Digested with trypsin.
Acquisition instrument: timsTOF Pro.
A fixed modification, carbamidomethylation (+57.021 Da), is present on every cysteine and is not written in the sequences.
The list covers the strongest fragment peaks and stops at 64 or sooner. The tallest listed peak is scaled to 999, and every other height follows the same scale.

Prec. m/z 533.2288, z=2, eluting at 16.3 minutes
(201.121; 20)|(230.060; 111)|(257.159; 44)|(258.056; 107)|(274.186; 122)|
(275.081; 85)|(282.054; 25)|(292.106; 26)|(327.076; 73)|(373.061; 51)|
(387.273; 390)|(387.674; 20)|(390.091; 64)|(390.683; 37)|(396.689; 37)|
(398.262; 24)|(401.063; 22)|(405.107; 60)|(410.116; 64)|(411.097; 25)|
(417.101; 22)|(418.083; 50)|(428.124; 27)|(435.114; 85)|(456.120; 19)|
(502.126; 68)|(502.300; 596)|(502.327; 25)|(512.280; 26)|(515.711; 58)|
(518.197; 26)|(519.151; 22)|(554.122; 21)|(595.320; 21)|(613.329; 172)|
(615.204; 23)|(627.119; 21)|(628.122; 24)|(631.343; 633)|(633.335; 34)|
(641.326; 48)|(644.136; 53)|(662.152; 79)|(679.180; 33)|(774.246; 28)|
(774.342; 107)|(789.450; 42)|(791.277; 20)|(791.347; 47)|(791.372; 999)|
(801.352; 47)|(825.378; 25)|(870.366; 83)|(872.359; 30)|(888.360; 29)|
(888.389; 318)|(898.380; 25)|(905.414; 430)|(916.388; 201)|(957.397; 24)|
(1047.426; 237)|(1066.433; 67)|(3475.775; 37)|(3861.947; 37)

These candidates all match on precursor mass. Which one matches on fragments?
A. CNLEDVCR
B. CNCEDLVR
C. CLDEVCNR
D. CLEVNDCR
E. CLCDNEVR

Candidate B, CNCEDLVR. b and y ions that find a matching peak: 3 for A, 9 for B, 2 for C, 1 for D and 2 for E.

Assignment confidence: secure
Peak assignments: 257.159 -> y2-NH3; 258.056 -> b2-NH3; 274.186 -> y2; 275.081 -> b2; 387.273 -> y3; 387.674 -> y6-NH3++; 405.107 -> int CED; 417.101 -> b3-H2O; 418.083 -> b3-NH3; 435.114 -> b3; 502.300 -> y4; 519.151 -> int NCED; 613.329 -> y5-H2O; 631.343 -> y5; 662.152 -> b5-NH3; 679.180 -> b5; 774.246 -> b6-H2O; 774.342 -> y6-NH3; 791.372 -> y6; 888.389 -> y7-NH3; 905.414 -> y7